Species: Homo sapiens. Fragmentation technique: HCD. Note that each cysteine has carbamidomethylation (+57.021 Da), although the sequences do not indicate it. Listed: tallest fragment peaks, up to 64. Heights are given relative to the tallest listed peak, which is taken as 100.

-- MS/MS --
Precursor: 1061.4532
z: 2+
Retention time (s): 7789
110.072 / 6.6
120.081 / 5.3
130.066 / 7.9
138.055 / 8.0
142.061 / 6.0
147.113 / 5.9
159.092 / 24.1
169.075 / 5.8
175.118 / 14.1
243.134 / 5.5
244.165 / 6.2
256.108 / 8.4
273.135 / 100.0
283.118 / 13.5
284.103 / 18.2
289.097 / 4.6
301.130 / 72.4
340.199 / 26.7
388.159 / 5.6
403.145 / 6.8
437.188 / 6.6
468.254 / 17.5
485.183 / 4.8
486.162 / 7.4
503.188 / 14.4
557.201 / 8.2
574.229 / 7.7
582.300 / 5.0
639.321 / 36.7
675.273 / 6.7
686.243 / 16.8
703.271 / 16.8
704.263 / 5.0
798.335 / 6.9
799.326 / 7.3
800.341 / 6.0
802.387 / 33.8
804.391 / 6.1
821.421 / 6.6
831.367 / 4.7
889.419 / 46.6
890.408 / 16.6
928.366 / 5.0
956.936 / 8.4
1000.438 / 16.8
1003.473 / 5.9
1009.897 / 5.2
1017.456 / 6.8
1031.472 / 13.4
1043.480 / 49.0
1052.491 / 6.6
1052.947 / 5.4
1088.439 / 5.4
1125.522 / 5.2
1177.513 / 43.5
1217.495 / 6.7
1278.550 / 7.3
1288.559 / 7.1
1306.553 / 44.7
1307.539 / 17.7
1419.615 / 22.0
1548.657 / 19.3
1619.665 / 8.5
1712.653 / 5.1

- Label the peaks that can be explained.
  - y3, 340.199
- y5, 468.254
- y6, 582.300
- y7, 639.321
- y8, 802.387
- y9, 889.419
- y11, 1177.513
- y12, 1306.553
- y13, 1419.615
- y14, 1548.657
- b2, 301.130
- b3, 388.159
- b4, 503.188
- b5, 574.229
- b6, 703.271
- y10-NH3, 1000.438
- y12-H2O, 1288.559
- b2-H2O, 283.118
- b2-NH3, 284.103
- b4-H2O, 485.183
- b4-NH3, 486.162
- b5-NH3, 557.201
- b6-NH3, 686.243
- b7-H2O, 798.335
- b7-NH3, 799.326
- b8-NH3, 928.366
- a2, 273.135
- a6, 675.273
- precursor-NH3 2+, 1052.947
- internal-EL, 243.134
- internal-CQ, 289.097
- internal-SDAE, 403.145
- H immonium, 110.072
- W immonium, 159.092

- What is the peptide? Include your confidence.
  NWSDAELECQSYGNGAHLA
P(correct): 99%

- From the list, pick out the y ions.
  y3, y5, y6, y7, y8, y9, y11, y12, y13 and y14.